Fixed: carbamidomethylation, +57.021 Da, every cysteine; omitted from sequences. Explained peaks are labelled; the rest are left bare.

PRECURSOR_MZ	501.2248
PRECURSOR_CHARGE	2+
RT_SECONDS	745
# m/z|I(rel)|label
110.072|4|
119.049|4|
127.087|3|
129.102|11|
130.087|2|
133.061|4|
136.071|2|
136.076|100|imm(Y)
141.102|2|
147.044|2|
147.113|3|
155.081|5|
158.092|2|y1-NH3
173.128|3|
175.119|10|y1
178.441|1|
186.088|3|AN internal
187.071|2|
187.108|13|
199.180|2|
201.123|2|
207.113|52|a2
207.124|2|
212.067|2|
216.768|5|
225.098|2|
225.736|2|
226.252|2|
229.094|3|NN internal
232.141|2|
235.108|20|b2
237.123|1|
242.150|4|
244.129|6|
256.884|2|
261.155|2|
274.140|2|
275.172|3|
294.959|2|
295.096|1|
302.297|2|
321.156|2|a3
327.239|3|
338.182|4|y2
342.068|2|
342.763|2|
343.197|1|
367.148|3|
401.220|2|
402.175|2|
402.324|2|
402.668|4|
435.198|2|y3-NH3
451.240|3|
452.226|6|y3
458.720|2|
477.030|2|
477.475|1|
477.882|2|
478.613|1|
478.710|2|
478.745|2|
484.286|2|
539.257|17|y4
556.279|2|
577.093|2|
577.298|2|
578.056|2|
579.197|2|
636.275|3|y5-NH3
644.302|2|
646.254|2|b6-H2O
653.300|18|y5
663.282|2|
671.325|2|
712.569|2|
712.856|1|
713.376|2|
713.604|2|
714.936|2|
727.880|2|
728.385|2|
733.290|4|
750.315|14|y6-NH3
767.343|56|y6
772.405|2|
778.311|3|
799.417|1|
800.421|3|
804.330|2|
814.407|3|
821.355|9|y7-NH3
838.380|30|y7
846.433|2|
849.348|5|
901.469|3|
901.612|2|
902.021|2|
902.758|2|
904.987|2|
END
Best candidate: YANNSNYR - near certain, 99%
Modifications: none
Monoisotopic mass: 1000.4363 Da
Precursor mass error: -1.2 ppm
Matched intensity: 64%
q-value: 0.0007
Protein's organism: Phaffia rhodozyma
Neutral mass: 1000.435 Da
Stretches of unproven order: none

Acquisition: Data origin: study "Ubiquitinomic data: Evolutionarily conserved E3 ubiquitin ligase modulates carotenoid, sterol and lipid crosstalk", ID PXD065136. Source species: Phaffia rhodozyma. Recorded for this sample: strain: CBS 6938; genotype: wild type; material: cells; time: 12 h culture; extract: K-ε-GG ubiquitin remnant peptide enrichment. Proteins were subjected to digestion with trypsin. Instrument = Q Exactive HF-X; fragmentation = HCD.